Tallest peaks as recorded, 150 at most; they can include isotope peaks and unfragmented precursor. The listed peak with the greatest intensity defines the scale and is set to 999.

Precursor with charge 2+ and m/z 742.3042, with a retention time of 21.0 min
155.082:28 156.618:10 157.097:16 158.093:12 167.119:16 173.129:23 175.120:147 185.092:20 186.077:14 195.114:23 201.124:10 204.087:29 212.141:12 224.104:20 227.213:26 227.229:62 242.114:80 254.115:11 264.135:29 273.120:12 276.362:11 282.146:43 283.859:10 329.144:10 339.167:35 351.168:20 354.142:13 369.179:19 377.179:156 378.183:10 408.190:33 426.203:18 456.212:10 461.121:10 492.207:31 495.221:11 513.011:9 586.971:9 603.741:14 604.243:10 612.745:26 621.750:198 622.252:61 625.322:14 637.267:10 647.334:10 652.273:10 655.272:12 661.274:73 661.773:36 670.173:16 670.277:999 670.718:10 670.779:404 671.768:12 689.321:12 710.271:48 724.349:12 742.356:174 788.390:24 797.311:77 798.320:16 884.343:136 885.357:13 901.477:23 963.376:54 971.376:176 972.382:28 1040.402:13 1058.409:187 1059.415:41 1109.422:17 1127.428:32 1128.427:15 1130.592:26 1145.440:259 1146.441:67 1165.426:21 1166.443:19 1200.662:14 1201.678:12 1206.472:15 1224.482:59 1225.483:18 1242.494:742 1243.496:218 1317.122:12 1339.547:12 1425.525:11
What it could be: {"SGPPSSSSSSMDSDR": "99%"}
Chemical formula: C55H90N18O28S | Theoretical neutral mass: 1482.5893 Da | Precursor mass error: +3.1 ppm | Bond coverage: 10 of 14 | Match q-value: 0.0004 | Observed mass: 1482.594 Da | Peptide ends: one end was not made by the enzyme | Residues whose order the peaks leave open: S1-G2, S9-M11, S13-D14
Ions assigned: 670.277 y13++, 1242.494 y12, 670.779 y13++ isotope, 1145.440 y11, 1243.496 y12 isotope, 621.750 y12++, 1058.409 y10, 971.376 y9, 377.179 y3, 175.120 y1, 884.343 y8, 242.114 b3, 797.311 y7, 661.274 y13-H2O++, 1146.441 y11 isotope, 622.252 y12++ isotope, 1224.482 y12-H2O, 282.146 int. PPS, 1059.415 y10 isotope, 661.773 y13-H2O++ isotope, 339.167 b4, 408.190 b5-H2O, 1127.428 y11-H2O, 492.207 y4, 264.135 int. PPS-H2O, 155.082 int. GP, 972.382 y9 isotope, 612.745 y12-H2O++, 195.114 int. PP, 185.092 int. PS, 224.104 b3-H2O, 369.179 int. PPSS, 426.203 b5, 1225.483 y12-H2O isotope, 167.119 int. PP-CO, 157.097 int. PS-CO, 798.320 y7 isotope, 1128.427 y11-H2O isotope, 1040.402 y10-H2O, 158.093 y1-NH3, 273.120 y2-NH3, 1339.547 y13, 495.221 b6-H2O, 456.212 int. PPSSS, 378.183 y3 isotope

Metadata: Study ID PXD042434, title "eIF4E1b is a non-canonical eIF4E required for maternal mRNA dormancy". The specimen is from Danio rerio. Protease for the digest: trypsin. The fragments were produced by HCD.